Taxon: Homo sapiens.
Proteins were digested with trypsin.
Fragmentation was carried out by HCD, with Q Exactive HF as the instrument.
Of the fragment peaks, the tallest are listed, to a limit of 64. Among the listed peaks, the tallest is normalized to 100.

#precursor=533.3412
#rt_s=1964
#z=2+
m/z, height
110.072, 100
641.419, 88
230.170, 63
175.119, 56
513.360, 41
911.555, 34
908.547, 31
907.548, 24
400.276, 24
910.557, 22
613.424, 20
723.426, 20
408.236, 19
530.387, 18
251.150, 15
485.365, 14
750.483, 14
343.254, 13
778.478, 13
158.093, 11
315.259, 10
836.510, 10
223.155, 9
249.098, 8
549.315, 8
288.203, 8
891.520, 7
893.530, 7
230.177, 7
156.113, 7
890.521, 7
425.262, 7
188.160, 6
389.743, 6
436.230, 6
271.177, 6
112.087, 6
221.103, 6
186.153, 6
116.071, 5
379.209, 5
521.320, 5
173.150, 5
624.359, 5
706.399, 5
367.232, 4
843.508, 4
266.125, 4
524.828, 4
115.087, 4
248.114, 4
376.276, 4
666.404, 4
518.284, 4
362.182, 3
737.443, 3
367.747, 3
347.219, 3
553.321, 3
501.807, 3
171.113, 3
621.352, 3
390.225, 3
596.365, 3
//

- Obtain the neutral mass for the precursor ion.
  1064.668 Da, where the mass equals 2 times (m/z − 1.00728).

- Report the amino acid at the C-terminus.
  Arginine, symbol R.

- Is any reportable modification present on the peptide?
  Yes, the following: a TMT 6/10/11-plex tag on the N-terminus.

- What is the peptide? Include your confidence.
  1. (+229.16)-LGLQHLR, probability 0.99

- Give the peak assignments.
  [(110.072, "H immonium"), (641.419, "b4"), (230.170, "whole tag"), (175.119, "y1"), (513.360, "b3"), (400.276, "b2"), (613.424, "a4"), (723.426, "y6"), (408.236, "y3-NH3"), (251.150, "HL internal"), (485.365, "a3"), (750.483, "a5"), (343.254, "b1"), (778.478, "b5"), (158.093, "y1-NH3"), (315.259, "a1"), (223.155, "HL-CO internal"), (288.203, "y2"), (425.262, "y3"), (389.743, "b5^2+"), (436.230, "GLQH internal"), (271.177, "y2-NH3"), (112.087, "R-NH3 immonium"), (379.209, "LQH internal"), (706.399, "y6-NH3"), (266.125, "QH internal"), (524.828, "precursor-NH3^2+"), (666.404, "y5"), (553.321, "y4"), (171.113, "GL internal")]

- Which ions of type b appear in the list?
  b1, b2, b3, b4 and b5.

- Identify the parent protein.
  ADP-ribosylation factor 5 (ARF5, P84085), residues 143 to 149.

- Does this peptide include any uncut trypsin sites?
  Zero missed sites.